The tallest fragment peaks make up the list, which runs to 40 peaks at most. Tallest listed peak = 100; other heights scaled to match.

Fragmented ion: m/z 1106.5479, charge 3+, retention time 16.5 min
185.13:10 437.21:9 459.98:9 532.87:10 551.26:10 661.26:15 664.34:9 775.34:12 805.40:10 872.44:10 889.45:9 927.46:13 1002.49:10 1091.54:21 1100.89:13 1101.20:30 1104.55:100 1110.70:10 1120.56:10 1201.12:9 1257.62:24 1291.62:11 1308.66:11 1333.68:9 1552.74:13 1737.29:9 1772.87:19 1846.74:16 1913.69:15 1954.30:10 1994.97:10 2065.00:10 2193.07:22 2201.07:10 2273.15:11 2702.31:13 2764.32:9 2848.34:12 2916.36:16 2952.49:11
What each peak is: 1257.62 y23 2+; 2916.36 b28; 927.46 y17 2+; 2702.31 y25; 1552.74 y14; 185.13 b2; 2065.00 b20
Proposed peptide: LAESTNSTNQSFAISTLGIEHEVDENGAVKR - tentative, 60% / another sequence or form - tentative, 40%
Neutral mass: 3316.622 Da
Likely interfering peptide: LGEHNIDVLEGNEQFINAAK (2+, m/z 1106.05): 437.21 b4; 664.34 b6; 1091.54 y10; 1120.56 b10; 1291.62 b12

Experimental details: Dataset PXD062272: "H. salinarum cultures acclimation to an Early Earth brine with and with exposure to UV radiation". The material is from Halobacterium salinarum NRC-1. Experimental condition: strain: NRC-1; material: cell envelope extract; extract: cell envelope proteins, tryptic digest. Enzymatic digestion was performed using trypsin. Note that the instrument was maXis.